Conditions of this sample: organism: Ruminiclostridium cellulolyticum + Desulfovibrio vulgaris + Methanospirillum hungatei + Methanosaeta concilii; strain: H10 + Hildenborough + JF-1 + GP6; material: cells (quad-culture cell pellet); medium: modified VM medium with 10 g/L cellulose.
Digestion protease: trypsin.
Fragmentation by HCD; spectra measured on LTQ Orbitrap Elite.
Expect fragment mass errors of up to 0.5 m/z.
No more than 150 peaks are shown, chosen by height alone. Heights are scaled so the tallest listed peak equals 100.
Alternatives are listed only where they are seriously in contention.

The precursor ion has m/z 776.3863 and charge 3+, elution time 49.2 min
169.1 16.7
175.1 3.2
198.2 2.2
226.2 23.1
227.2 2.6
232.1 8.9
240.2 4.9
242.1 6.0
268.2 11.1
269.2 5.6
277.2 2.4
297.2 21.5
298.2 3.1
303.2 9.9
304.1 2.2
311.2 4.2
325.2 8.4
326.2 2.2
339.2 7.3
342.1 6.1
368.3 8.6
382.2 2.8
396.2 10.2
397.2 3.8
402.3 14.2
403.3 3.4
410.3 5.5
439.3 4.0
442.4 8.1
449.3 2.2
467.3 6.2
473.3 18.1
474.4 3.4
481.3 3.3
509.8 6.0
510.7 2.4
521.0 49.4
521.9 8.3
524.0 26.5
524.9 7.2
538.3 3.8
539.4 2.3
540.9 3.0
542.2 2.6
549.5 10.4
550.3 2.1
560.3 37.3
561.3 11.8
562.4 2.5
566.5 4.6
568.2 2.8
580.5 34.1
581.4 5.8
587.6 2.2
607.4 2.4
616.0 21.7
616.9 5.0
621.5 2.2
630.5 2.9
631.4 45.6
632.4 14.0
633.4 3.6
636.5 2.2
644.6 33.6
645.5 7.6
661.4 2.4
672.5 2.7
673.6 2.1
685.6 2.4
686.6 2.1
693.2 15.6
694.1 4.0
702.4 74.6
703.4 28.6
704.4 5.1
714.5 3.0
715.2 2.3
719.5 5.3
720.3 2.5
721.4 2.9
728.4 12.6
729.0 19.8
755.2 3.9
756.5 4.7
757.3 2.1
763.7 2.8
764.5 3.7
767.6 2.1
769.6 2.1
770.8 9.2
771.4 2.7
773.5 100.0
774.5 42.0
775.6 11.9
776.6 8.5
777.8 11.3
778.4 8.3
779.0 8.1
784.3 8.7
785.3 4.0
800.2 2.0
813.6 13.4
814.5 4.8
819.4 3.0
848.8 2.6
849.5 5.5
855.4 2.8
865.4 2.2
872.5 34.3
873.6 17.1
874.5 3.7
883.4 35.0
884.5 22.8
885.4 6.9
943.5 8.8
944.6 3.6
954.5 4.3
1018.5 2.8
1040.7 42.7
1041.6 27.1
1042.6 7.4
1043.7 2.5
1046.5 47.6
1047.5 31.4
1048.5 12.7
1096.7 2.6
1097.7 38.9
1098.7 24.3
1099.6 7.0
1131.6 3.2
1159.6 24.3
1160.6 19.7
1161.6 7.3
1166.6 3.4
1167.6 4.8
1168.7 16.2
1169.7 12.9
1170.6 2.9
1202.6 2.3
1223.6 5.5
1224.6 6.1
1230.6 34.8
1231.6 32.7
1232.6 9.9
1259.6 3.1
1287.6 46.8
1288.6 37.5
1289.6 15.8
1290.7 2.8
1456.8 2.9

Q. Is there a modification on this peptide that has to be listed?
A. Yes - oxidation on M1.

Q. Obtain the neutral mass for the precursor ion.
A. That works out to 2326.137 Da: (m/z − 1.00728) × 3.

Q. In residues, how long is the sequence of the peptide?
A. Number of residues: 24.

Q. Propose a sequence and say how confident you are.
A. M[Oxidation]GHPESEVYLAGPAVAAASAVAGR
P(correct): 0.98

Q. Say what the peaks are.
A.
mz,ion
175.1,y1
232.1,y2
303.2,y3
342.1,b3
402.3,y4
403.3,y4 isotope
439.3,b4
442.4,b8++
473.3,y5
474.4,y5 isotope
521.0,y12++
524.0,b9++
549.5,y13++
560.3,y6
561.3,y6 isotope
568.2,b5
580.5,b10++
616.0,b11++
631.4,y7
632.4,y7 isotope
644.6,b12++
693.2,b13++
702.4,y8
703.4,y8 isotope
728.4,b14++
770.8,precursor-H2O+++
773.5,y9
774.5,y9 isotope
784.3,b7
785.3,b7 isotope
813.6,b16++
865.4,b8-H2O
872.5,y10
873.6,y10 isotope
883.4,b8
943.5,y11
944.6,y11 isotope
1040.7,y12
1041.6,y12 isotope
1046.5,b9
1047.5,b9 isotope
1097.7,y13
1098.7,y13 isotope
1159.6,b10
1160.6,b10 isotope
1168.7,y14
1169.7,y14 isotope
1230.6,b11
1231.6,b11 isotope
1287.6,b12
1288.6,b12 isotope

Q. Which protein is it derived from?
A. 3-isopropylmalate dehydratase large subunit (leuC, B8I4G0, Ruminiclostridium cellulolyticum), residues 389 to 412.

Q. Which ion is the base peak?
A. mz=773.5; ion=y9; description=the last 9 residues (AAASAVAGR), charge 1+

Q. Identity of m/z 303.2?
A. m/z 303.2 = y3; the last 3 residues (AGR), charge 1+.